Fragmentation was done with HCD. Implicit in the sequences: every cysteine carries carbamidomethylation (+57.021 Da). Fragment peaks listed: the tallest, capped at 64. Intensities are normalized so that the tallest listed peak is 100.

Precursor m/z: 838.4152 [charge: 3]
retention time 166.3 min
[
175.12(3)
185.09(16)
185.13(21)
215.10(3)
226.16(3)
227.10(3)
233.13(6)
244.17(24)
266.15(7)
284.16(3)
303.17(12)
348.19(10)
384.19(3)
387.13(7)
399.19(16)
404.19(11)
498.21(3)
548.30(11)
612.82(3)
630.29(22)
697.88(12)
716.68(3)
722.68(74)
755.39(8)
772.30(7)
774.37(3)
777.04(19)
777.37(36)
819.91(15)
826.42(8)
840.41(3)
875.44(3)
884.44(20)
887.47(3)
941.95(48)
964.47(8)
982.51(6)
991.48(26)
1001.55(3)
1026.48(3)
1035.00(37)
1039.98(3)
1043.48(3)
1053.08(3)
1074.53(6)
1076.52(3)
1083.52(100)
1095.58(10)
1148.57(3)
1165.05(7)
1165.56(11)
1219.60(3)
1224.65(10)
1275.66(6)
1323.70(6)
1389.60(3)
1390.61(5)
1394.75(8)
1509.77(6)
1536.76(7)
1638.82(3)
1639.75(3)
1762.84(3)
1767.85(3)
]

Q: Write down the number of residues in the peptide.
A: A total of 22 residues.

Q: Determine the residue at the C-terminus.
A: Lysine [K].

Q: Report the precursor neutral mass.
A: The neutral mass is 2512.224 Da, from (m/z − 1.00728) × 3.

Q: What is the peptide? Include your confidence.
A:
- ALYPSVDEEDAVEIRPVPECPK, almost certain

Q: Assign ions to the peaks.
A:
PS internal: 185.09
b2+: 185.13
VD internal: 215.10
y2-H2O+: 226.16
PE internal: 227.10
y2+: 244.17
PSV-H2O internal: 266.15
PSV internal: 284.16
b3+: 348.19
PEC internal: 387.13
PSVD internal: 399.19
y3+: 404.19
y9++: 548.30
y10++: 612.82
y5+: 630.29
y12++: 697.88
y19+++: 722.68
y13++: 755.39
y20+++: 777.04
y20+++ isotope: 777.37
y14++: 819.91
y7+: 826.42
y15-H2O++: 875.44
y15++: 884.44
y16++: 941.95
y8+: 982.51
y17++: 991.48
y18-NH3++: 1026.48
y18++: 1035.00
y19-H2O++: 1074.53
y19++: 1083.52
y9+: 1095.58
y20++: 1165.05
y20++ isotope: 1165.56
y10+: 1224.65
y11+: 1323.70
y12+: 1394.75
y13+: 1509.77
y14+: 1638.82
y15+: 1767.85